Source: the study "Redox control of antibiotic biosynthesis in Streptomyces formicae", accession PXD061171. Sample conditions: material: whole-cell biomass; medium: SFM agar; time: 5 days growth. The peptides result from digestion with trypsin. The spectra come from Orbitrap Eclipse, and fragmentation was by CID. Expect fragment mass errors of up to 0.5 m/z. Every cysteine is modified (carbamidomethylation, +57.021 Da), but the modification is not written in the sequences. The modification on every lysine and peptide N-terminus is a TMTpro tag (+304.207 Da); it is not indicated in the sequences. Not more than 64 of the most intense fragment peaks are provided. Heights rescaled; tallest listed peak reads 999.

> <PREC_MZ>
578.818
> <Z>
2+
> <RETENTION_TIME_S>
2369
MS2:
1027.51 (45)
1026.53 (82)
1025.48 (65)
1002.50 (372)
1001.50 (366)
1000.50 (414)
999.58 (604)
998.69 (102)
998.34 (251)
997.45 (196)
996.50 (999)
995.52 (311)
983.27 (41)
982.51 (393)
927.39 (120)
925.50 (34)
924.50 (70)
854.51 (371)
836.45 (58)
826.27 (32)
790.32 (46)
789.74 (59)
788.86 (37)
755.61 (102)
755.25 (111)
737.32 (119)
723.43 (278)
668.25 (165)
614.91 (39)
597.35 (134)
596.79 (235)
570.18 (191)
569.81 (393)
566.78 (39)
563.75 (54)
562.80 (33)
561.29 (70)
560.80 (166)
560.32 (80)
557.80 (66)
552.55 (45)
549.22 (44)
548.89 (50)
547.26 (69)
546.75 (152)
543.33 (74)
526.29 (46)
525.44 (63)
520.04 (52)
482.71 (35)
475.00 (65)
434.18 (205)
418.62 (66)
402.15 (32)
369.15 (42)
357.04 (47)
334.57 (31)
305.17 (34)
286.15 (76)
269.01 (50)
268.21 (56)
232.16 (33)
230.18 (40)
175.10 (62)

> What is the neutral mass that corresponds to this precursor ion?
1155.621 Da, the result of (m/z minus 1.00728) times 2.

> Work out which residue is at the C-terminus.
Arginine, i.e. R.

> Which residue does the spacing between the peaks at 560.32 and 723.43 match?
Gap 163.11: tyrosine (Y), residue mass 163.06.

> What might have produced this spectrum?
#1 EYASVQR, 99%

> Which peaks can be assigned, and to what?
- 175.10: y1
- 286.15: y2-17
- 402.15: y3
- 434.18: b1
- 543.33: y5-17
- 560.32: y5
- 569.81: p-18^2+
- 597.35: b2
- 668.25: b3
- 723.43: y6
- 737.32: b4-18
- 755.25: b4
- 836.45: b5-18
- 854.51: b5
- 982.51: b6

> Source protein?
histidine kinase (KY5_5722c, A0A291QG21), residues 276 to 282.

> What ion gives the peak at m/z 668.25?
That peak, m/z 668.25, is b3: the first 3 residues (EYA), charge 1+.

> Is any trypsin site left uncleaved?
It has none.

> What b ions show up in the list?
b1, b2, b3, b4, b5 and b6.